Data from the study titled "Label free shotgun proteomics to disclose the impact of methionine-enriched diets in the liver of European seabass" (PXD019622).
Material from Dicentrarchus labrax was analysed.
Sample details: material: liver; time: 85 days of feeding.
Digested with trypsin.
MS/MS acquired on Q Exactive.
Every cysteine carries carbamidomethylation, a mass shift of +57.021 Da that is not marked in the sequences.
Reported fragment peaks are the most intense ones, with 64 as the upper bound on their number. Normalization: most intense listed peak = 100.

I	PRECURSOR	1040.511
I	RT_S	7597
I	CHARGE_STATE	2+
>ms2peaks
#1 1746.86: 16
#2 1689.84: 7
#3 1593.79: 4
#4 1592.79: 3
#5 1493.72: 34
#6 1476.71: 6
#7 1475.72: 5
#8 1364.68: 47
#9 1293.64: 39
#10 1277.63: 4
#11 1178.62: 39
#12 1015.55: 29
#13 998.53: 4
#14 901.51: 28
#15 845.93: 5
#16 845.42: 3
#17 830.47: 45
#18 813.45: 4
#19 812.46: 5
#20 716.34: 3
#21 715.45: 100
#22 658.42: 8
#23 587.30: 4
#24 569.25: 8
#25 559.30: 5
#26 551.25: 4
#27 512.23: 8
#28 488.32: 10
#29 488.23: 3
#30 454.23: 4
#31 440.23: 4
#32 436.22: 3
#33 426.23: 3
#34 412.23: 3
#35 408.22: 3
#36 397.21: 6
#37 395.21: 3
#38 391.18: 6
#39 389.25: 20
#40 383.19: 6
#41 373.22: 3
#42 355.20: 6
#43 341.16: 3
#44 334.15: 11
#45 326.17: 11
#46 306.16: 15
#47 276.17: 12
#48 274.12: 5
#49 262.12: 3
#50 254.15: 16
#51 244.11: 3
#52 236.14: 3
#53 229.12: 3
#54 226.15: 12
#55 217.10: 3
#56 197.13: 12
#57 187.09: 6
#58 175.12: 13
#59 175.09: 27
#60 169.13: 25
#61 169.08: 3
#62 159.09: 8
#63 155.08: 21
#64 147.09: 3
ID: FWGPVEADYNAN(+0.98)GGLVLTR (confident, 99%)
Mods: deamidation on N12; Elemental formula: C95H138N24O29; Monoisotopic mass: 2079.0062 Da; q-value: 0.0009; Organism: Dicentrarchus labrax; Precursor neutral mass: 2079.007 Da; Residues the ladder does not order: F1-W2, G14-L15
What each peak is:
  155.08 int. GP
  159.09 imm W
  169.13 int. PV-CO
  175.12 y1
  197.13 int. PV
  229.12 int. VE
  244.11 int. WG
  254.15 int. GPV
  276.17 y2
  306.16 a2
  326.17 int. PVE
  334.15 b2
  341.16 int. WGP
  383.19 int. GPVE
  389.25 y3
  391.18 b3
  397.21 int. PVEA
  440.23 int. WGPV
  488.23 b4
  488.32 y4
  512.23 int. PVEAD
  559.30 a5
  587.30 b5
  658.42 y6
  715.45 y7
  716.34 b6
  812.46 y8-H2O
  813.45 y8-NH3
  830.47 y8
  845.42 y16^2
  845.93 y16^2 13C
  901.51 y9
  998.53 y10-NH3
  1015.55 y10
  1178.62 y11
  1293.64 y12
  1364.68 y13
  1475.72 y14-H2O
  1476.71 y14-H2O 13C
  1493.72 y14
  1592.79 y15
  1593.79 y15 13C
  1689.84 y16
  1746.86 y17